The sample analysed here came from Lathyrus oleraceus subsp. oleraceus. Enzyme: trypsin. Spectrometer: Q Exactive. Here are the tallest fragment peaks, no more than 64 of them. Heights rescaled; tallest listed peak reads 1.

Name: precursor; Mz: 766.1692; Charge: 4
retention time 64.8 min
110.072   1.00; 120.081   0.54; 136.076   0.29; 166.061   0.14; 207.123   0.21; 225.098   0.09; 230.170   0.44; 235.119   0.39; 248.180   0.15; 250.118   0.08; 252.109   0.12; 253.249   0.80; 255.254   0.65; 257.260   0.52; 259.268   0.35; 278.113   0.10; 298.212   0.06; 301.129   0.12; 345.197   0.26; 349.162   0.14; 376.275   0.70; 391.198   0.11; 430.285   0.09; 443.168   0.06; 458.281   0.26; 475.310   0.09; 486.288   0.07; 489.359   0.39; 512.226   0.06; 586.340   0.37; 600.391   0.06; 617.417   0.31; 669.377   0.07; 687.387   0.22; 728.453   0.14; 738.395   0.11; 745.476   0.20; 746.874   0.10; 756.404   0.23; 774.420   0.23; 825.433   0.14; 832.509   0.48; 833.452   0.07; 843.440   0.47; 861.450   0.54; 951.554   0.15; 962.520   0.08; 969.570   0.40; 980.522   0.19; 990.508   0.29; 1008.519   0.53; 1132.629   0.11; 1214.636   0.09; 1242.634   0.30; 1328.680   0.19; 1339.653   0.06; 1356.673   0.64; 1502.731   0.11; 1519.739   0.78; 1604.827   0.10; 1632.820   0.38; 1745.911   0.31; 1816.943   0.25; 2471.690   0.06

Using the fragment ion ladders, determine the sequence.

The precursor is at m/z 766.1692, its charge is 4+, and its neutral mass is 3060.648 Da.

y series (read from the C-terminus; start 19.018, water plus a proton):
y1 376.275: +357.257 = K(+229.16)
y2 489.359: +113.084 = L/I
y3 617.417: +128.058 = Q
y4 745.476: +128.059 = Q
y5 832.509: +87.033 = S
y6 969.570: +137.061 = H
y7 1132.629: +163.059 = Y
What is left from the last y ion to MH+: 1929.03 = a gap that this step does not resolve

The b series goes from the N-terminus, and its starting value is a proton (1.007):
b1 345.197: +344.190 = D with the terminal +229.16
b2 458.281: +113.084 = L/I
b3 586.340: +128.059 = Q
b4 687.387: +101.047 = T
b5 774.420: +87.033 = S
b6 861.450: +87.030 = S
b7 1008.519: +147.069 = F
b9 1242.634: +234.115 = a gap that fits A + Y, or F + S, or H + P (order open)
b10 1356.673: +114.039 = N
b11 1519.739: +163.066 = Y
b12 1632.820: +113.081 = L/I
b13 1745.911: +113.091 = L/I
b14 1816.943: +71.032 = A

The complement of y 1132.629 lies 113.09 from b 1816.943: L/I

From these steps alone: (tmt)-DLQTSSF[gap 234.115]NYLLALYHSQQLK(tmt). Mass does not tell L from I, so L stands for either.

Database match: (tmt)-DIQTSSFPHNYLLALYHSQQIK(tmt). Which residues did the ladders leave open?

- PH: calculated 234.112, observed 234.115
Its calculated mass is 3060.644 Da, and the precursor gives 3060.648.

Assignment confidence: 0.99
Assigned peaks: 110.072: immonium H, 120.081: immonium F, 136.076: immonium Y, 207.123: int(PH-CO), 225.098: int(HS), 230.170: whole tag, 235.119: int(PH), 250.118: int(NY-CO), 252.109: int(HN), 278.113: int(NY), 298.212: int(LLA), 301.129: int(YH), 345.197: b1, 349.162: int(PHN), 376.275: y1, 391.198: int(NYL), 430.285: a2, 458.281: b2, 489.359: y2, 512.226: int(PHNY), 586.340: b3, 600.391: y3-NH3, 617.417: y3, 669.377: b4-H2O, 687.387: b4, 728.453: y4-NH3, 738.395: int(PHNYLL), 745.476: y4, 756.404: b5-H2O, 774.420: b5, 832.509: y5, 833.452: a6, 843.440: b6-H2O, 861.450: b6, 951.554: y6-H2O, 969.570: y6, 980.522: a7, 990.508: b7-H2O, 1008.519: b7, 1132.629: y7, 1214.636: a9, 1242.634: b9, 1328.680: a10, 1339.653: b10-NH3, 1356.673: b10, 1519.739: b11, 1604.827: a12, 1632.820: b12, 1745.911: b13, 1816.943: b14